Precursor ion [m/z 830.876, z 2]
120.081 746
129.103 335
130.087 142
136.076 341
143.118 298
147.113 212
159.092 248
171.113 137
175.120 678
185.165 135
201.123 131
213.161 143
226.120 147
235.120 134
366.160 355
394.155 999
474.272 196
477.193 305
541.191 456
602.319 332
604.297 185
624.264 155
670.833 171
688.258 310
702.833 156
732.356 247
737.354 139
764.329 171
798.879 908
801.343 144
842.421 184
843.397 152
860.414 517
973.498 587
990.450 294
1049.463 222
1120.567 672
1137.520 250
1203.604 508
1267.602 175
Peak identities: 175.120: y(1) +R; 474.272: y(4) +AID; 732.356: y(6) +EE; 860.414: y(7) +Q; 973.498: y(8) +L; 1120.567: y(9) +F; 1267.602: y(10) +M[Oxidation]; 702.833: y(11)^2 +H; 394.155: b(3) +C[Pyro-carbamidomethyl]LH; 541.191: b(4) +M[Oxidation]; 688.258: b(5) +F; 801.343: b(6) +L; 1203.604: y(10)-CH4SO; 670.833: y(11)-CH4SO^2; 477.193: b(4)-CH4SO; 624.264: b(5)-CH4SO; 366.160: a(3); 798.879: precursor-CH4SO^2; 120.081: Imm-F
Putative peptide: C[Pyro-carbamidomethyl]LHM[Oxidation]FLQEEAIDR
Conf.: 0.75
Alternative assignments: n/a

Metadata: The sample derives from Homo sapiens. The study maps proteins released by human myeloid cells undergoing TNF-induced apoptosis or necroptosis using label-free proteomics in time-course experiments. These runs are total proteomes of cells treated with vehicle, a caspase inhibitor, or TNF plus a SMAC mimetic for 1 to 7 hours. Sample conditions: time: 7 h; method: label-free. Digestion protease: trypsin. Fragmentation = HCD.